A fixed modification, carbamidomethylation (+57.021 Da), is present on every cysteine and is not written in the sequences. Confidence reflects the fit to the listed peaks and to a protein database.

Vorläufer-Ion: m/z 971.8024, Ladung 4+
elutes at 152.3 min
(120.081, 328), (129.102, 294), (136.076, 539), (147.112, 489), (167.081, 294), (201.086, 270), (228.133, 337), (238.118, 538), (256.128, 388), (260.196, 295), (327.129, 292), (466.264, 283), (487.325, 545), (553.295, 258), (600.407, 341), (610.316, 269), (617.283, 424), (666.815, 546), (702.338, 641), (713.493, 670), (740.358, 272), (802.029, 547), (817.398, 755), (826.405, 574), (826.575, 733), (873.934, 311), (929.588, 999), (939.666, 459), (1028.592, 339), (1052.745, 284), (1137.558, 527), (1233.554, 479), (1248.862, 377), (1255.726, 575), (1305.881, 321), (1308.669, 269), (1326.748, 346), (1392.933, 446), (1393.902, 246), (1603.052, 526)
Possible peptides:
- AELIEHPM(ox)SIGLGDATLYVPSAPLSGPVLILILNILK (good, 90%)
Modifications: oxidation on M8
Formula: C180H299N41O51S
Error: +0.5 ppm
Explained intensity: 68%
Bonds covered: 16 of 36
Observed mass: 3883.180 Da
Order not shown by the fragments: A1-E2, L3-I10, G11-D14, A15-T16, L17-V19, P20-A22, P23-S25, P27-V28, N34-I35
Ion assignments: y1 147.112; y2 260.196; y4 487.325; y5 600.407; y6 713.493; y7 826.575; y8 939.666; y9 1052.745; y11 1248.862; y12 1305.881; y15 1603.052; y15(2+) 802.029; y18(2+) 929.588; b2 201.086; b10 1137.558; b14(2+) 740.358; b16(2+) 826.405; y1-H2O 129.102; b16-H2O(2+) 817.398; b17-H2O(2+) 873.934; internal-LN 228.133; internal-PSA-H2O 238.118; internal-PSA 256.128; internal-PSAPL 466.264; internal-PSAPLS 553.295; Y immonium 136.076

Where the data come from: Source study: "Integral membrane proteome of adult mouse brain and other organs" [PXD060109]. The sample was obtained from Mus musculus. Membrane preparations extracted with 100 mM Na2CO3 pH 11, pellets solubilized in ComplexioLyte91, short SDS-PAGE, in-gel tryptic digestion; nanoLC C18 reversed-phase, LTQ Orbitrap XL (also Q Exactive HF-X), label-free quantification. Recorded for this sample: genotype: wild type; material: intestine; extract: integral membrane fraction (carbonate-extracted); time: adult. enzyme=trypsin.